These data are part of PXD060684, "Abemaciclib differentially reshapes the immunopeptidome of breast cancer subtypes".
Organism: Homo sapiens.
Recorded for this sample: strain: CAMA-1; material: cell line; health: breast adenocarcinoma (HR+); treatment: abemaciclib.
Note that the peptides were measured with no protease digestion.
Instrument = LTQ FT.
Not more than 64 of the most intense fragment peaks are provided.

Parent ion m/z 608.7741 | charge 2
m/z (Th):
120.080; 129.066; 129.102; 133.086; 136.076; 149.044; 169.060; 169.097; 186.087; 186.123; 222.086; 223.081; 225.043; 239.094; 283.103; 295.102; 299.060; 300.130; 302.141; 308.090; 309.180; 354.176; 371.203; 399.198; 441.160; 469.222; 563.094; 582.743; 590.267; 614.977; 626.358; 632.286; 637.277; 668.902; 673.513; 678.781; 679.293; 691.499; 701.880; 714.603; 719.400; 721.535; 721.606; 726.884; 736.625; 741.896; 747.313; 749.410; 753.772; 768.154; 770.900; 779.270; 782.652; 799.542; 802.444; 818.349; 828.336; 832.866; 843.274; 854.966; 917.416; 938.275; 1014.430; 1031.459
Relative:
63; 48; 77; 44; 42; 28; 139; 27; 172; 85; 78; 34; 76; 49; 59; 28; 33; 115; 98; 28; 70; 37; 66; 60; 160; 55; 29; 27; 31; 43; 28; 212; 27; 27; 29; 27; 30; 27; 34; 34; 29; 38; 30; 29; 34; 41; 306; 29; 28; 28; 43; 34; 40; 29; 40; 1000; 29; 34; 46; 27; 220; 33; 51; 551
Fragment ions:
136.076: Imm-Y
169.060: b2-NH3
186.087: b2
283.103: b3-NH3
300.130: b3
371.203: a4
399.198: b4
469.222: y3
632.286: y4
747.313: y5
818.349: y6
917.416: y7
1014.430: y8-NH3
1031.459: y8
Ranking:
- GQNVADYMRY (confidence 99%)
Chemical formula: C52H77N15O17S; Share of listed intensity explained: 59%; Cleavages seen: 6 of 9; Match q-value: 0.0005; From protein: Large ribosomal subunit protein uL18 (RPL5, P46777); Organism: Homo sapiens